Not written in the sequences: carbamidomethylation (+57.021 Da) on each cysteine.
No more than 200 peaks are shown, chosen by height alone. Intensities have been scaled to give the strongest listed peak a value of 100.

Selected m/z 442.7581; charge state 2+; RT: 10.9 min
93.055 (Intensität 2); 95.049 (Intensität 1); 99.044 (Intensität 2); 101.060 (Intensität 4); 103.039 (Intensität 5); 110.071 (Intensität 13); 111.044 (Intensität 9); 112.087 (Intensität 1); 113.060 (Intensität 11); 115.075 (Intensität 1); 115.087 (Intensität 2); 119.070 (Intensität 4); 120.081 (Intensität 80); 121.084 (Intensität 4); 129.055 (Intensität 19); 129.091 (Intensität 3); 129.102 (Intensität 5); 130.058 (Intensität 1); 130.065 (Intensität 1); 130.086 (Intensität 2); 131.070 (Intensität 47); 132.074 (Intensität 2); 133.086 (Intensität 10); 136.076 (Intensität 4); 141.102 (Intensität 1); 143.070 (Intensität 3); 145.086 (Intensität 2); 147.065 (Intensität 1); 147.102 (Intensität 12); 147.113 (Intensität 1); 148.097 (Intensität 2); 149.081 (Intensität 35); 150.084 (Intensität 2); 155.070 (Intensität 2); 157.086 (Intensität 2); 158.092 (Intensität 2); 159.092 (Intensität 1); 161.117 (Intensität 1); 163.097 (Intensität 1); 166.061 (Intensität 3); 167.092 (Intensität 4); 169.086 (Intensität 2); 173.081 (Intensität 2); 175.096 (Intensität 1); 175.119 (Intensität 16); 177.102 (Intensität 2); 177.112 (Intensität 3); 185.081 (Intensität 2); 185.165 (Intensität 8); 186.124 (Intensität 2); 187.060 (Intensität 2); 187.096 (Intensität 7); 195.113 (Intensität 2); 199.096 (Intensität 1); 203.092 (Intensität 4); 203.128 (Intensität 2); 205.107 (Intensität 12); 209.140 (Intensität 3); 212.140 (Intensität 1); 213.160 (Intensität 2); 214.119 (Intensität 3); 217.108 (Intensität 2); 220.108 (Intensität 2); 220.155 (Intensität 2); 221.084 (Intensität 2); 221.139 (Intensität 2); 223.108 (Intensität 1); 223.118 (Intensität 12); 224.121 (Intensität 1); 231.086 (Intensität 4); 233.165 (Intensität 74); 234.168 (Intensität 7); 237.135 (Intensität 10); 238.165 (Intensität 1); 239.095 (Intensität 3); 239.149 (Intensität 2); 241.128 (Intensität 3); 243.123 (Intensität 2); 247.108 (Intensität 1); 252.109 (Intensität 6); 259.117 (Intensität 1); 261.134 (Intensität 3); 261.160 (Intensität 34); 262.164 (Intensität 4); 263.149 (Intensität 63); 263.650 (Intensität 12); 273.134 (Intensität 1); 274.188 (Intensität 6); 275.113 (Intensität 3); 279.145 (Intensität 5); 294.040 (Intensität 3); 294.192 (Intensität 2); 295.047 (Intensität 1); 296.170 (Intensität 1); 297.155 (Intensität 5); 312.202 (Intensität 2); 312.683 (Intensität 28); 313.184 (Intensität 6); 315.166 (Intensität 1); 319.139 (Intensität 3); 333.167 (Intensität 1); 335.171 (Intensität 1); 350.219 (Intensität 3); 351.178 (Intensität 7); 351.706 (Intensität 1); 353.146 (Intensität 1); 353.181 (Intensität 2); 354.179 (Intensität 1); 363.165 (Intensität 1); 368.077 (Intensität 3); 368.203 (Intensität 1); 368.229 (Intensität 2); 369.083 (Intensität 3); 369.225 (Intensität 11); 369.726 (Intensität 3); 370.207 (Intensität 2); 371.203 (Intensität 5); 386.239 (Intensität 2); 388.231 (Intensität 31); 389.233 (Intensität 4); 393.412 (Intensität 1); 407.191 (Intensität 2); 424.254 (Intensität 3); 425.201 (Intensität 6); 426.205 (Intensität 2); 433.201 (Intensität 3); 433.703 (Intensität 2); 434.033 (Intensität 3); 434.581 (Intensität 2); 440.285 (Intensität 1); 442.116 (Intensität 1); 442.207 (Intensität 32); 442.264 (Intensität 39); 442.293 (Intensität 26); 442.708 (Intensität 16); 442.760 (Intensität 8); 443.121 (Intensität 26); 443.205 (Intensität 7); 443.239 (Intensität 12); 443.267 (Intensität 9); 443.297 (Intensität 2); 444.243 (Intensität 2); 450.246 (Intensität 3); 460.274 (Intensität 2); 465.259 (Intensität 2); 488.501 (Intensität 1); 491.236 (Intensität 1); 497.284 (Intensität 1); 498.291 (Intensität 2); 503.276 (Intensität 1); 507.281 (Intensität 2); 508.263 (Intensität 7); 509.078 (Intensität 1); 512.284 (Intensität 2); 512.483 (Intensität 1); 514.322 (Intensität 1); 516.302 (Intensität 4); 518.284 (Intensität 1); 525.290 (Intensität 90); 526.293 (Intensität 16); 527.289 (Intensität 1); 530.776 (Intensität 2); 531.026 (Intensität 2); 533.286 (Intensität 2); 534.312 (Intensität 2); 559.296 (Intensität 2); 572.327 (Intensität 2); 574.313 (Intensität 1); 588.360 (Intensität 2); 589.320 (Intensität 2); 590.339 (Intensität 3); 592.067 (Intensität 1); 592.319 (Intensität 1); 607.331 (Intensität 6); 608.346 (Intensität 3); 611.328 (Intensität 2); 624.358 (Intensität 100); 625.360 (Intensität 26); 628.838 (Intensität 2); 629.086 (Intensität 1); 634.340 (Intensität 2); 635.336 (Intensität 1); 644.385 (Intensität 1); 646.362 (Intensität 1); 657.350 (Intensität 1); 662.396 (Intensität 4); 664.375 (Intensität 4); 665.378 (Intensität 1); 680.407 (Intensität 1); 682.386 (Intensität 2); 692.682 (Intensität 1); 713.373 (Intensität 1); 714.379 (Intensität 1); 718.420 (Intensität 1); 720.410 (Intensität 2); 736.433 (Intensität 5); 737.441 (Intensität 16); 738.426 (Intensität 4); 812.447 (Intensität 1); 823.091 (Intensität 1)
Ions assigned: immonium H = 110.071, immonium R-NH3 = 112.087, immonium F = 120.081, immonium F iso1 = 121.084, y1-NH3 = 158.092, y1 = 175.119, LV-CO internal = 185.165, NV-CO internal = 186.124, VH-CO internal = 209.140, LV internal = 213.160, NV internal = 214.119, a2 = 233.165, a2 iso1 = 234.168, VH internal = 237.135, HN internal = 252.109, b2 = 261.160, b2 iso1 = 262.164, y4++ = 263.149, y4++ iso1 = 263.650, y2 = 274.188, y5++ = 312.683, y5++ iso1 = 313.184, LVH internal = 350.219, VHN internal = 351.178, y6++ = 369.225, y6++ iso1 = 369.726, y3-NH3 = 371.203, y3 = 388.231, y3 iso1 = 389.233, prec++ = 442.760, VHNV internal = 450.246, b4 = 497.284, y4-H2O = 507.281, y4-NH3 = 508.263, y4 = 525.290, y4 iso1 = 526.293, y5-NH3 = 607.331, b5 = 611.328, y5 = 624.358, y5 iso1 = 625.360, y6-NH3 = 720.410, y6 = 737.441
Rank 1: FLVHNVR, very strong
Modified residues: none | Chemical formula: C41H65N13O9 | Theoretical neutral mass: 883.5028 Da | Bonds covered: 6 of 6 | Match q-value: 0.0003 | Measured neutral mass: 883.502 Da

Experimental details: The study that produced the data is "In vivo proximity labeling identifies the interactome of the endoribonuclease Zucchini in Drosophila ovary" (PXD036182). The sample was obtained from Drosophila melanogaster. Experimental condition: material: ovary; extract: streptavidin-enriched biotinylated peptides. Protein cleavage by trypsin. Fragmentation was carried out by HCD, with Orbitrap Eclipse as the instrument.